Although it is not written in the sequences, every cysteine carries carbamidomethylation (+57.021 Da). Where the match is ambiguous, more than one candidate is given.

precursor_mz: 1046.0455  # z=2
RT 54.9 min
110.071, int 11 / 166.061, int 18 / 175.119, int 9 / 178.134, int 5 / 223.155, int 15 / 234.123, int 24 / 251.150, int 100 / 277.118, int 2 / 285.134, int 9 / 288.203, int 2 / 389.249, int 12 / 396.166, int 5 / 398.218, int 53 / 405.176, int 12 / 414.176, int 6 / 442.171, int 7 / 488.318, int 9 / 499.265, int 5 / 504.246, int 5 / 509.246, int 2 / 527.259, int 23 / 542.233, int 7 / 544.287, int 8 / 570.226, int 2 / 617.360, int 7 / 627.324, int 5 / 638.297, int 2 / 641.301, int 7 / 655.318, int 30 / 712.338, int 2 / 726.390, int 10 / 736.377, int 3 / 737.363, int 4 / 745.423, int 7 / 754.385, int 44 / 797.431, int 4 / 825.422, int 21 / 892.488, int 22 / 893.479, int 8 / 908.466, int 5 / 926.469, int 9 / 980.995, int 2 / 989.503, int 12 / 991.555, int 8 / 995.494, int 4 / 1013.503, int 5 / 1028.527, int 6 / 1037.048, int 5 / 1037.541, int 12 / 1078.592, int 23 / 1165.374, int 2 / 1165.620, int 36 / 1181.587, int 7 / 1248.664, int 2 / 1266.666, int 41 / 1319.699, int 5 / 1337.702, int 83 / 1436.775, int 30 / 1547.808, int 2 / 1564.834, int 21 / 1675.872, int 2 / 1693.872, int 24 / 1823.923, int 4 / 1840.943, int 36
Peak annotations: 110.071 is imm H, 175.119 is y1, 223.155 is a2, 251.150 is b2, 277.118 is internal FE, 285.134 is internal HF, 288.203 is y2, 389.249 is y3, 396.166 is internal HFE-H2O, 398.218 is b3, 405.176 is internal FEQ, 414.176 is internal HFE, 488.318 is y4, 499.265 is a4, 504.246 is internal FEQV, 509.246 is b4-H2O, 527.259 is b4, 542.233 is internal HFEQ, 617.360 is y5, 627.324 is a5, 638.297 is b5-NH3, 655.318 is b5, 726.390 is a6, 736.377 is b6-H2O, 737.363 is b6-NH3, 745.423 is y6, 754.385 is b6, 797.431 is a7, 825.422 is b7, 892.488 is y7, 908.466 is b8-H2O, 926.469 is b8, 980.995 is y17-NH3++, 989.503 is y17++, 991.555 is y8, 995.494 is b9-H2O, 1013.503 is b9, 1037.048 is prec-H2O++, 1037.541 is prec-NH3++, 1078.592 is y9, 1165.620 is y10, 1181.587 is b11-H2O, 1248.664 is y11-H2O, 1266.666 is y11, 1319.699 is y12-H2O, 1337.702 is y12, 1436.775 is y13, 1547.808 is y14-NH3, 1564.834 is y14, 1675.872 is y15-H2O, 1693.872 is y15, 1823.923 is y16-NH3, 1840.943 is y16
Assignment: LHFEQVATSSVFQEVTLR
Assignment confidence: very high
Other contenders: none found
Mods: none | Calculated mass: 2090.0797 Da | Error: -1.5 ppm | Intensity explained: 90% | Bonds covered: 17 of 17 | Protein: Alpha/beta-tubulin-N-acetyltransferase 9 (NAT9, Q9BTE0) | Taxon: Homo sapiens | Residues whose order the peaks leave open: none

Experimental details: Derived from Homo sapiens. The protease used was trypsin. MS/MS fragmentation: HCD.